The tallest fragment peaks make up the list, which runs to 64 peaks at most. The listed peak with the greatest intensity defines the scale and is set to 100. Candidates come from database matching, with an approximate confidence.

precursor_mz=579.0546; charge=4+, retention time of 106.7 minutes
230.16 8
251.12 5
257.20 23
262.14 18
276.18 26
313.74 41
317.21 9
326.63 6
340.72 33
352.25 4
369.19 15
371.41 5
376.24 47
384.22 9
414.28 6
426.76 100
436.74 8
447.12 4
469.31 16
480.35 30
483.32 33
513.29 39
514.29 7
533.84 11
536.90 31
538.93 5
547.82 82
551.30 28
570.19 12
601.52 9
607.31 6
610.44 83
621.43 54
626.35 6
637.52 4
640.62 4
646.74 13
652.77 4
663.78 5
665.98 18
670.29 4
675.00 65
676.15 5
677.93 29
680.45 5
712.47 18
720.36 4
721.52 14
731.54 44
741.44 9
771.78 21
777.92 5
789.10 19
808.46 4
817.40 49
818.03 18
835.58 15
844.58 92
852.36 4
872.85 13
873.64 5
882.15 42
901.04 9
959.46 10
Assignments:
376.24	y(1) +K(+229.16)
513.29	y(2) +H
257.20	y(2)(2+)
626.35	y(3) +L
313.74	y(3)(2+)
741.44	y(4) +D
371.41	y(4)(2+)
436.74	y(5)(2+) +M
959.46	y(6) +S
480.35	y(6)(2+)
536.90	y(7)(2+) +I
610.44	y(8)(2+) +F
675.00	y(9)(2+) +E
731.54	y(10)(2+) +L
789.10	y(11)(2+) +D
817.40	y(12)(2+) +G
882.15	y(13)(2+) +E
317.21	b(1) +(+229.16)-S
414.28	b(2) +P
551.30	b(3) +H
276.18	b(3)(2+)
680.45	b(4) +E
340.72	b(4)(2+)
369.19	b(5)(2+) +G
852.36	b(6) +D
426.76	b(6)(2+)
483.32	b(7)(2+) +L
547.82	b(8)(2+) +E
621.43	b(9)(2+) +F
677.93	b(10)(2+) +I
721.52	b(11)(2+) +S
844.58	b(13)(2+) +MD
901.04	b(14)(2+) +L
646.74	b(15)(3+) +H
601.52	y(8)-H2O(2+)
665.98	y(9)-H2O(2+)
808.46	y(12)-H2O(2+)
712.47	b(11)-H2O(2+)
777.92	b(12)-H2O(2+)
835.58	b(13)-H2O(2+)
514.29	y(2) 13C
ID: (+229.16)-SPHEGDLEFISMDLHK(+229.16)
ID confidence: confident
Molecular formula: C97[13C]8H163N23[15N]2O31S | Calculated monoisotopic mass: 2312.1877 Da | Cleavages seen: 15 of 15 | Neutral mass: 2312.189 Da | Order not fixed by the main ion series: none

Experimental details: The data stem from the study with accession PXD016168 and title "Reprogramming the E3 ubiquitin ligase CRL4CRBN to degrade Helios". In terms of species, the sample is from Homo sapiens. Recorded for this sample: run type: fraction series; strain: Jurkat; material: cells; health: T-cell acute lymphoblastic leukemia cell line; time: 4 hours; tmt channels: vehicle (DMSO) x3, ALV1 1 µM, ALV2 1 µM; fraction: 4. The protein sample was treated with trypsin for digestion. Tandem mass spectra were obtained on Orbitrap Fusion Lumos by means of CID fragmentation. Fragment m/z values are accurate only to about 0.5.